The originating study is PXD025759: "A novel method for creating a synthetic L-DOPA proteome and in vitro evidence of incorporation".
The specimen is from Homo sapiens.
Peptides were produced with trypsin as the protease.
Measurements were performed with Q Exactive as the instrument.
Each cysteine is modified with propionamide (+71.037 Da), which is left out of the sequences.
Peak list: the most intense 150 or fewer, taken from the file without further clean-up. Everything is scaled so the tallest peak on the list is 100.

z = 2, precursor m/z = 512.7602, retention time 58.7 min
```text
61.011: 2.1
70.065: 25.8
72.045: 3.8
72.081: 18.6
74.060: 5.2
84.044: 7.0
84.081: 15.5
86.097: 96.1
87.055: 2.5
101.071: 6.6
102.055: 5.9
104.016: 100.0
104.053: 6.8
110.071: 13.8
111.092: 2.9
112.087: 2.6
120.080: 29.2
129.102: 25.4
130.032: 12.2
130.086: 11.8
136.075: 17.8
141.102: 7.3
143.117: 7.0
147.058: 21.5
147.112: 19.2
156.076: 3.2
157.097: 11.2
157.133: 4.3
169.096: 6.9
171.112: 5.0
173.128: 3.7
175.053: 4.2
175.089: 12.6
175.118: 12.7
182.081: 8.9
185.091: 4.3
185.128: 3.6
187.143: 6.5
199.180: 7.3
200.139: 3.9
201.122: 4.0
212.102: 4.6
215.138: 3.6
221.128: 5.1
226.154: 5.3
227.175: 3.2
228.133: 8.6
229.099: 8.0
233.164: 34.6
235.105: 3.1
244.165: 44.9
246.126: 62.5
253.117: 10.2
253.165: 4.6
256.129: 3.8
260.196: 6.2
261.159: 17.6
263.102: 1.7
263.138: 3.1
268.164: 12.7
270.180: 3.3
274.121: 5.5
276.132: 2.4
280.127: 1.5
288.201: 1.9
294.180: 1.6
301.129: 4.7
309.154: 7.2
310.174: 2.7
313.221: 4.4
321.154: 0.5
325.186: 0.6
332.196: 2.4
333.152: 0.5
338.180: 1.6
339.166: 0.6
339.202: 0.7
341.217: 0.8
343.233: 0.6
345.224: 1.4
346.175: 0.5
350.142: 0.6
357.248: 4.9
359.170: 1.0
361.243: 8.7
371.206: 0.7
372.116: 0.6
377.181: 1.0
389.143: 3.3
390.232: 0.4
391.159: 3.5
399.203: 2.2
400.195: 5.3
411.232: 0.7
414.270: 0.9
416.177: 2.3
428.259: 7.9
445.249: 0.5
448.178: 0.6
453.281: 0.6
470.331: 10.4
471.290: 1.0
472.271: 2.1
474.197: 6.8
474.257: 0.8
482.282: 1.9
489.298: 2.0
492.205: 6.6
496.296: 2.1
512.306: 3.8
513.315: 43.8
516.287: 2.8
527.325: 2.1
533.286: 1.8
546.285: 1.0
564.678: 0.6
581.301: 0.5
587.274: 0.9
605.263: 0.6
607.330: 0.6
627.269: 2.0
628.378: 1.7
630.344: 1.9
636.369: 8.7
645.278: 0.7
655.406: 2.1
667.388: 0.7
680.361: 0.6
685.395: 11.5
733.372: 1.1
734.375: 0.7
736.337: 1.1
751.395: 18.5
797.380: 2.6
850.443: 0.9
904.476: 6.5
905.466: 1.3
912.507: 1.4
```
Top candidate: CVDFQTLK
Confidence in the match: secure, 99%
Could also be: nothing close
Theoretical neutral mass: 1023.5059 Da | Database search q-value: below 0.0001 | Source protein: DNA replication licensing factor MCM5 (MCM5, P33992) | Taxon: Homo sapiens
Matched peaks:
- 147.112: y1
- 260.196: y2
- 361.243: y3
- 489.298: y4
- 636.369: y5
- 751.395: y6
- 274.121: b2
- 389.143: b3
- 129.102: y1-H2O
- 130.086: y1-NH3
- 343.233: y3-H2O
- 471.290: y4-H2O
- 472.271: y4-NH3
- 310.174: y5-NH3++
- 147.058: a1
- 246.126: a2
- 359.170: int(FQT-H2O)
- 377.181: int(FQT)
- 391.159: int(DFQ)
- 492.205: int(DFQT)
- 72.081: immonium V
- 74.060: immonium T
- 84.044: immonium Q-NH3
- 84.081: immonium K-NH3
- 86.097: immonium L/I
- 101.071: immonium Q
- 120.080: immonium F